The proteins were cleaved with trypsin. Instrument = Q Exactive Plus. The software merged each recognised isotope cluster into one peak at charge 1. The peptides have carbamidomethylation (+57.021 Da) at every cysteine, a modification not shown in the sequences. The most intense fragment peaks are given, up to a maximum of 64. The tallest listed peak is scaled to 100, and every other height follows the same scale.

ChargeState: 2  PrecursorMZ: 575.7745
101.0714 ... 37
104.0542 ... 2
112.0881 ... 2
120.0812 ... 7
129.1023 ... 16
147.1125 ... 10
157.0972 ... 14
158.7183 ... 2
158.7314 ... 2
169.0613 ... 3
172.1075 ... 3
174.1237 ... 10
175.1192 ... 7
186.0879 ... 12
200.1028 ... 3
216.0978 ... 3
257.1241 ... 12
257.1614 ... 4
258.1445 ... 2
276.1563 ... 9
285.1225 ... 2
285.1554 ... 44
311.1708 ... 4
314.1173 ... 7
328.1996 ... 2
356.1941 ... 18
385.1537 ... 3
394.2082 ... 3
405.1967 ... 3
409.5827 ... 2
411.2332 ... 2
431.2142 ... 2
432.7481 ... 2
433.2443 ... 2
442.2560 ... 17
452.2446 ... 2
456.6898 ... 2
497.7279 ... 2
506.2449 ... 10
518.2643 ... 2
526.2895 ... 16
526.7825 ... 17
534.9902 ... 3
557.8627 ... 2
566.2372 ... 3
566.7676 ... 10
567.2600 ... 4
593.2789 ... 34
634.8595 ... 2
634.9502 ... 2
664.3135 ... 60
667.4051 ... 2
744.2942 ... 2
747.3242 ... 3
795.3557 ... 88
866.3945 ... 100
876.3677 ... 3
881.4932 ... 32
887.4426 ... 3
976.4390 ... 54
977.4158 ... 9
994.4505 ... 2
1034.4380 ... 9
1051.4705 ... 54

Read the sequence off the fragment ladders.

Charge 2+ and m/z 575.7745 put the neutral mass of the precursor at 1149.534 Da.

y-ion series, C-terminus onward, starting at 19.018 (water plus a proton):
y1 147.1125: +128.0947 = K
y2 276.1563: +129.0438 = E
y3 405.1967: +129.0404 = E
y4 506.2449: +101.0482 = T
y5 593.2789: +87.0340 = S
y6 664.3135: +71.0346 = A
y7 795.3557: +131.0422 = M
y8 866.3945: +71.0388 = A
y9 994.4505: +128.0560 = Q
y10 1051.4705: +57.0200 = G
From the final y ion to the whole peptide (MH+): 99.07 = V

b ions read from the N-terminal end; the starting point is a proton (1.007):
b? 157.0972: +156.0899 = a gap (could be R, or G + V, in either order)
b? 285.1554: +128.0582 = Q
b? 356.1941: +71.0387 = A

Record: peptide VGQAMASTEEK, matched; mass 1149.534 Da, calculated.

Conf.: 0.99
What each peak is: 866.39: y8 | 795.36: y7 | 664.31: y6 | 976.44: y9-H2O | 1051.47: y10 | 285.16: b3 | 101.07: immonium Q | 593.28: y5 | 356.19: b4 | 129.10: a2 | 157.10: b2 | 186.09: int. GQ | 257.12: int. GQA | 147.11: y1 | 506.24: y4 | 566.77: precursor-H2O 2+ | 977.42: y9-NH3 | 276.16: y2 | 1034.44: y10-NH3 | 257.16: a3 | 567.26: precursor-NH3 2+ | 200.10: int. QA | 405.20: y3 | 172.11: int. QA-CO | 258.14: y2-H2O | 994.45: y9 | 328.20: a4 | 497.73: y9 2+ | 104.05: immonium M